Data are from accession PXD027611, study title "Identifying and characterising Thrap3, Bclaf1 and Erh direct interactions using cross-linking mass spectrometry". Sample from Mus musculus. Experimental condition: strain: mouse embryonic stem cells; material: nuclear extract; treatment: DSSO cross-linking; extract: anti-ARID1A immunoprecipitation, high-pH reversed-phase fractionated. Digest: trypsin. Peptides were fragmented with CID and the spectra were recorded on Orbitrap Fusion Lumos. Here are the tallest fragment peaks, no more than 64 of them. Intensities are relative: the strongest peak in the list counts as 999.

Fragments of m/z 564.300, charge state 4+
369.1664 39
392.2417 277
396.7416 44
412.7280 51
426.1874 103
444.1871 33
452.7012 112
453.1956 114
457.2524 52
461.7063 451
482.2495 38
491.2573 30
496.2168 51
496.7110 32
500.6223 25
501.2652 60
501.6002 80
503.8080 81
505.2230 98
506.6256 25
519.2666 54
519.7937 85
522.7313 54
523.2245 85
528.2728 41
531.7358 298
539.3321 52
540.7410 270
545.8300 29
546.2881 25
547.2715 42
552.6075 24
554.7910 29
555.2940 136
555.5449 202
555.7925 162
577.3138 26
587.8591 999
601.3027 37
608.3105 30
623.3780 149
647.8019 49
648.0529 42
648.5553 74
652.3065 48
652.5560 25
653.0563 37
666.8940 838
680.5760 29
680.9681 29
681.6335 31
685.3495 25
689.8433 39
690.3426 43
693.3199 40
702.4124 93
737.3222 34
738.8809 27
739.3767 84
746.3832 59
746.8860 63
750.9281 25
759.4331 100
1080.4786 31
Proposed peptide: ESHSAPQNASAPPVVPSRGPLR (fairly confident)
Monoisotopic mass: 2253.1614 Da
Bond coverage: 6 of 21
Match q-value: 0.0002
From protein: Little elongation complex subunit 1 (Ice1, E9Q286)
Residues: 1001-1022
Precursor neutral mass: 2253.171 Da
Residues whose order the peaks leave open: E1-Q7, P13-R22
Ion assignments: {"369.17": "b7^2", "392.24": "y11^3", "426.19": "b8^2", "452.70": "b9-H2O^2", "453.20": "b9-NH3^2", "461.71": "b9^2", "496.22": "b10-H2O^2", "496.71": "b10-NH3^2", "505.22": "b10^2", "506.63": "y15^3", "531.74": "b11-H2O^2", "539.33": "y10^2", "540.74": "b11^2", "587.86": "y11^2", "623.38": "y12^2", "666.89": "y13^2", "702.41": "y14^2", "737.32": "b7", "750.93": "y15-NH3^2", "759.43": "y15^2", "1080.48": "b11"}